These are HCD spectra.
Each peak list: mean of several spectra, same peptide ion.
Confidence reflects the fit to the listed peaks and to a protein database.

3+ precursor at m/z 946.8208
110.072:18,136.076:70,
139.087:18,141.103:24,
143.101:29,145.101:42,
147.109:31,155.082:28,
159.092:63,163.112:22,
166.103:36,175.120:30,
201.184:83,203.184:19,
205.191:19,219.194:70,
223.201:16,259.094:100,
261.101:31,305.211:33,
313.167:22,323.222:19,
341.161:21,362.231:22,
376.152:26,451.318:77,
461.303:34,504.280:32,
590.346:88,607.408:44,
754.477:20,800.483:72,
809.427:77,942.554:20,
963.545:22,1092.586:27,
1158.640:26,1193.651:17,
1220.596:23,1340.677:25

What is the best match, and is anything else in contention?
(+304.21)-GVEPIYETM(+15.99)PGWSESTFGVK(+304.21), 0.99

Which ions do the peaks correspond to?
imm. Y = 136.076 | internal-PG = 155.082 | imm. W = 159.092 | intact tag = 305.211 | internal-PGW = 341.161 | b1 = 362.231 | y1 = 451.318 | b2 = 461.303 | b3 = 590.346 | y3 = 607.408 | y4 = 754.477 | b5 = 800.483 | y6 = 942.554 | b6 = 963.545 | b7 = 1092.586 | y8 = 1158.640 | b8 = 1193.651 | b9 = 1340.677